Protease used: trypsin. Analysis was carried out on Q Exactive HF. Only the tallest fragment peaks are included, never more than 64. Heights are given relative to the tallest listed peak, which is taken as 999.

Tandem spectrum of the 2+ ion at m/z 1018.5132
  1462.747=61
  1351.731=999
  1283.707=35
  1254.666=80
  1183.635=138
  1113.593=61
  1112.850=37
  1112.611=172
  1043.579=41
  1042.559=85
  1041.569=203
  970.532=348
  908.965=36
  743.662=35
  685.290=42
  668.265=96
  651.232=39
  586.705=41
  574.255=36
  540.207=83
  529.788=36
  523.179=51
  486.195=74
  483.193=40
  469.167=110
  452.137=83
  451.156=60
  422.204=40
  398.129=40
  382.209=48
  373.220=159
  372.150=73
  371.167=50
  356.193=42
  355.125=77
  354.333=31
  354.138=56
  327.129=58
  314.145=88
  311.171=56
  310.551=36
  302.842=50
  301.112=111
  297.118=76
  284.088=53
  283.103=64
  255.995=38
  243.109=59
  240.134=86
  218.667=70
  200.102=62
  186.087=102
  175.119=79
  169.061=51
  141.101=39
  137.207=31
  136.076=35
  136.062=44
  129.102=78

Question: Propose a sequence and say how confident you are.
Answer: ANQGDAQPAAAAPATSGALPTR
Chance of being right: 98%

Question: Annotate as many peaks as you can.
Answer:
169.061: b2-NH3
175.119: y1
186.087: b2
200.102: int AQ
240.134: int PAA
243.109: int NQ
297.118: b3-NH3
301.112: int QGD
311.171: int PAAA
314.145: b3
354.138: b4-NH3
356.193: y3-NH3
371.167: b4
372.150: int QGDA
373.220: y3
382.209: int PAAAA
469.167: b5-NH3
486.195: b5
540.207: b6-NH3
668.265: b7-NH3
685.290: b7
970.532: y10
1041.569: y11
1112.611: y12
1183.635: y13
1351.731: y15